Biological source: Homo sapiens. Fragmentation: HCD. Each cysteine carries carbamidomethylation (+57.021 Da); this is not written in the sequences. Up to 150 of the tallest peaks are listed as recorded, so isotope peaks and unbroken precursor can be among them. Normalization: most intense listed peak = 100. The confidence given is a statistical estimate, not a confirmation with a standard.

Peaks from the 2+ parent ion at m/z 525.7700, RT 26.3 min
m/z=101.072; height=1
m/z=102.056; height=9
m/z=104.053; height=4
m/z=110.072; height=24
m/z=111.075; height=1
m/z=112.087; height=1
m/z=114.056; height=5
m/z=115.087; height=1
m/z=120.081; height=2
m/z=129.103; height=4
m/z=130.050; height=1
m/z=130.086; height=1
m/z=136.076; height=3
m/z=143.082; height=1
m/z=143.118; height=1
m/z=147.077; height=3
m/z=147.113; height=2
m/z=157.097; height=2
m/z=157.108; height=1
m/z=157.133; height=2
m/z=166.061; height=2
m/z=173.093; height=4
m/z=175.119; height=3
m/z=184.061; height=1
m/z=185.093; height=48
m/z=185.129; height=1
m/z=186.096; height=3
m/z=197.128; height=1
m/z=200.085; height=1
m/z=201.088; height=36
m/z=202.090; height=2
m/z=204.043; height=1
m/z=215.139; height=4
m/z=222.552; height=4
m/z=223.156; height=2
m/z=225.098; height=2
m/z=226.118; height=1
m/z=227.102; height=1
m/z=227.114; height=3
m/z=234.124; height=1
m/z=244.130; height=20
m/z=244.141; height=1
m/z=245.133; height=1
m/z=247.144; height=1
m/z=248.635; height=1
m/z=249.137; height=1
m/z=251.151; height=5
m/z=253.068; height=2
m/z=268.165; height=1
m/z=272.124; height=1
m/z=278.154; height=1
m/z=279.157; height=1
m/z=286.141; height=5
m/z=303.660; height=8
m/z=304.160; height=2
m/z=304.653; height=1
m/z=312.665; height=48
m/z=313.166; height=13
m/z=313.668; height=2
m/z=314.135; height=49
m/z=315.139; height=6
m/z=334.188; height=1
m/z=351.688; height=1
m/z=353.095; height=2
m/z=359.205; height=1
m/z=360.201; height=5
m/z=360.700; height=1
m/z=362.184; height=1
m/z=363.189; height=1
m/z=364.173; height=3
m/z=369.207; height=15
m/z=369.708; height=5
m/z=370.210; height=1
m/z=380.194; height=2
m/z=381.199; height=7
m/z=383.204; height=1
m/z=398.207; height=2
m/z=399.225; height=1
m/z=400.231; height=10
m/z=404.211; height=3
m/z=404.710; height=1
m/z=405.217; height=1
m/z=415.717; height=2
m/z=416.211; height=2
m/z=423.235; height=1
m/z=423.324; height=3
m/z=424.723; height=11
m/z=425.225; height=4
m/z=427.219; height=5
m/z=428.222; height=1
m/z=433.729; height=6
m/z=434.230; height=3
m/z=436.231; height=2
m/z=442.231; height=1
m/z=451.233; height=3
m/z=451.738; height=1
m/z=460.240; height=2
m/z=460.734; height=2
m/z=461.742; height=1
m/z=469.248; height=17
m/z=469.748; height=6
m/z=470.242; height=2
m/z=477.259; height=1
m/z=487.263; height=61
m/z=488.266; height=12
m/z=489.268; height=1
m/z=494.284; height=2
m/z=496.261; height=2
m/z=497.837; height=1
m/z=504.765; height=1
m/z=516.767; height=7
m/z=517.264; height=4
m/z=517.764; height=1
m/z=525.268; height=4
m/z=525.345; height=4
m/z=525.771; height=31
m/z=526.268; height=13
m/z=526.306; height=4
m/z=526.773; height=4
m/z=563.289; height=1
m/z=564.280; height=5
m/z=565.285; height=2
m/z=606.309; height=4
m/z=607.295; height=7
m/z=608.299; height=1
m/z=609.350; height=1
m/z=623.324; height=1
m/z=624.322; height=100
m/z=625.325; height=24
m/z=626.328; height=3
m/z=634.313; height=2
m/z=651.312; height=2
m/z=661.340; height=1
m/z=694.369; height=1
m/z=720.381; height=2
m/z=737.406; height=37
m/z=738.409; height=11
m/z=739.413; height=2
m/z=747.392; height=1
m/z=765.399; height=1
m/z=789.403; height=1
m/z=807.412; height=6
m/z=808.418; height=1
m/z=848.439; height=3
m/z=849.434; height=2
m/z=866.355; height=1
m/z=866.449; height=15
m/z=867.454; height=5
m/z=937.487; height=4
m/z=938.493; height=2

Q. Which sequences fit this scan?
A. [Acetyl]-AAEIHSRPQ
Est. probability: 0.99

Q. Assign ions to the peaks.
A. 147.08: y1; 244.13: y2; 400.23: y3; 487.26: y4; 624.32: y5; 312.67: y5^2; 737.41: y6; 369.21: y6^2; 866.45: y7; 433.73: y7^2; 937.49: y8; 469.25: y8^2; 114.06: b1; 185.09: b2; 314.14: b3; 427.22: b4; 564.28: b5; 651.31: b6; 807.41: b7; 404.21: b7^2; 130.05: y1-NH3; 226.12: y2-H2O; 227.10: y2-NH3; 383.20: y3-NH3; 470.24: y4-NH3; 606.31: y5-H2O; 607.30: y5-NH3; 303.66: y5-H2O^2; 720.38: y6-NH3; 360.20: y6-H2O^2; 848.44: y7-H2O; 424.72: y7-H2O^2; 460.24: y8-H2O^2; 460.73: y8-NH3^2; 789.40: b7-H2O; 157.10: a2; 286.14: a3; 399.23: a4; 516.77: p-H2O^2; 525.77: p^2; 173.09: int AE-CO; 201.09: int AE; 223.16: int IH-CO; 225.10: int HS; 244.14: int SR; 251.15: int IH; 362.18: int EIH-H2O; 363.19: int HSR-H2O; 380.19: int EIH; 381.20: int HSR; 451.23: int AEIH; 494.28: int IHSR; 101.07: immonium Q; 102.06: immonium E; 110.07: immonium H; 112.09: immonium R-NH3; 111.08: immonium H+i; 186.10: b2+i; 202.09: int AE+i; 245.13: y2+i; 304.16: y5-H2O^2+i; 313.17: y5^2+i; 313.67: y5^2+2i; 315.14: b3+i; 360.70: y6-H2O^2+i; 369.71: y6^2+i; 370.21: y6^2+2i; 404.71: b7^2+i; 425.23: y7-H2O^2+i; 428.22: b4+i; 434.23: y7^2+i; 469.75: y8^2+i; 488.27: y4+i; 489.27: y4+2i; 517.26: p-H2O^2+i; 517.76: p-H2O^2+2i; 565.29: b5+i; 608.30: y5-NH3+i; 625.33: y5+i; 626.33: y5+2i; 738.41: y6+i; 739.41: y6+2i; 808.42: b7+i; 867.45: y7+i; 938.49: y8+i

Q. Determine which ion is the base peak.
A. m/z 624.322 = y5; the last 5 residues (HSRPQ), charge 1+.

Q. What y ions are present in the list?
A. y1, y2, y3, y4, y5, y6, y7 and y8.